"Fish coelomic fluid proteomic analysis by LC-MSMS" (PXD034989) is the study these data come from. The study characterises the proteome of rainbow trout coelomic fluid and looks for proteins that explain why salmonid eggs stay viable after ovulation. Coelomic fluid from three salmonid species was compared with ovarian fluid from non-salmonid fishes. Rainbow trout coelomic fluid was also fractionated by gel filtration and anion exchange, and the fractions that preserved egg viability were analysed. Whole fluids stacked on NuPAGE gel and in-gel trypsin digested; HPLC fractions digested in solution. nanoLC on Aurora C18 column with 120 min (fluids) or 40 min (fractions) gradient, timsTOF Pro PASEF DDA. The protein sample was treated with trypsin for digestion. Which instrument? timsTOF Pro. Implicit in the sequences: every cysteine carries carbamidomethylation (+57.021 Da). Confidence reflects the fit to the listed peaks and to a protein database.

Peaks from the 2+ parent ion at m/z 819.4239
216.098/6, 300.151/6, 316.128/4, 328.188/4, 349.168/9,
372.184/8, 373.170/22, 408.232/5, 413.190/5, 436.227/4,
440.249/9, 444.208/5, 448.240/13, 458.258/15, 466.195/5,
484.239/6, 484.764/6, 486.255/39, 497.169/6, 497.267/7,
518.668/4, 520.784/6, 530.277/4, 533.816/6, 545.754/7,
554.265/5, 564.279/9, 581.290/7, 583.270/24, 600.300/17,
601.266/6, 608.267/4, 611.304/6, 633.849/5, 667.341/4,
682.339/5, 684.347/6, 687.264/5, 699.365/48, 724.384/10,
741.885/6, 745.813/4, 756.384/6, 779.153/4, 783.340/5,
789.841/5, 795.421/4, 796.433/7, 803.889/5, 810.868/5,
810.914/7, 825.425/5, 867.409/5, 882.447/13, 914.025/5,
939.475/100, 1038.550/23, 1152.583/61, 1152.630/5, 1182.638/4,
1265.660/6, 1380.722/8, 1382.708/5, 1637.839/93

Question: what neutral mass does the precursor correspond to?
Mass (neutral) 1636.833 Da, computed as (m/z − 1.00728) × 2.

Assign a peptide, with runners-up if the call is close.
TGVDINVGSALYVSDK (0.99)

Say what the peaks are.
216.098 (int GSA), 328.188 (int VDI), 349.168 (y3), 373.170 (b4), 448.240 (y4), 458.258 (a5), 486.255 (b5), 583.270 (b6-NH3), 600.300 (b6), 611.304 (y5), 682.339 (b7-NH3), 699.365 (b7), 724.384 (y6), 756.384 (b8), 795.421 (y7), 810.914 (prec-NH3²⁺), 882.447 (y8), 939.475 (y9), 1038.550 (y10), 1152.583 (y11), 1265.660 (y12), 1380.722 (y13), 1637.839 (prec)

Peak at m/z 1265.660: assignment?
The ion y12 gives the peak at m/z 1265.660; it corresponds to the last 12 residues (INVGSALYVSDK), charge 1+.